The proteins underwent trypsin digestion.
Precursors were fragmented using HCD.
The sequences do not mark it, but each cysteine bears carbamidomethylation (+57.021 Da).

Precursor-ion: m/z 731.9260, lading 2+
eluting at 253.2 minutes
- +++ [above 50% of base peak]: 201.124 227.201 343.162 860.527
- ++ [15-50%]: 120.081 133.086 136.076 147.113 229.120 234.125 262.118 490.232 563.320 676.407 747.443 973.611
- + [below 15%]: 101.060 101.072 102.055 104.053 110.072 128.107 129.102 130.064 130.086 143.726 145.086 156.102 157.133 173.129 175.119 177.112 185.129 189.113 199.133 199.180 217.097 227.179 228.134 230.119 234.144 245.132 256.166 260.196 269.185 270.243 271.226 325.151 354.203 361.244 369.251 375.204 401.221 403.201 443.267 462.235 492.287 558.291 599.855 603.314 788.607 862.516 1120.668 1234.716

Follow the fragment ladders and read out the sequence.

The precursor, m/z 731.9260 with charge state 2+, has neutral mass 1461.837 Da.

Beginning at water plus a proton (19.018), read the y ions from the C-terminus:
y1 147.113: +128.095 = K
y2 260.196: +113.083 = L/I
y3 361.244: +101.048 = T
y4 492.287: +131.043 = M
y5 563.320: +71.033 = A
y6 676.407: +113.087 = L/I
y7 747.443: +71.036 = A
y8 860.527: +113.084 = L/I
y9 973.611: +113.084 = L/I
y10 1120.668: +147.057 = F
y11 1234.716: +114.048 = N
From the end of the y ladder to the whole peptide (MH+): 228.13 = maybe D + L/I, or E + V; order not shown

Series: b; read from: N-terminus; start: a proton (1.007):
b2 229.120: +228.113 = maybe D + L/I, or E + V, or M + P; order not shown
b3 343.162: +114.042 = N
b4 490.232: +147.070 = F
b5 603.314: +113.082 = L/I

Together the steps give <228.113>NFLLALAMTLK, with each open stretch written as its mass. Leu and Ile weigh the same, so both are written L.

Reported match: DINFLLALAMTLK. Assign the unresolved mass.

228.113 = DI (calculated 228.111)
Whole peptide: calculated 1461.827 Da, measured 1461.837.

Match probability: 99%
Fragment matches: 201.12 a2, 343.16 b3, 860.53 y8, 747.44 y7, 973.61 y9, 229.12 b2, 490.23 b4, 120.08 imm. F, 147.11 y1, 676.41 y6, 234.13 int(NF-CO), 262.12 int(NF), 563.32 y5, 361.24 y3, 129.10 y1-H2O, 375.20 int(INF), 462.24 a4, 1120.67 y10, 1234.72 y11, 130.09 y1-NH3, 228.13 int(IN), 492.29 y4, 185.13 int(LA), 603.31 b5, 260.20 y2, 104.05 imm. M, 157.13 int(LA-CO), 256.17 int(ALA), 325.15 b3-H2O, 369.25 int(LALA)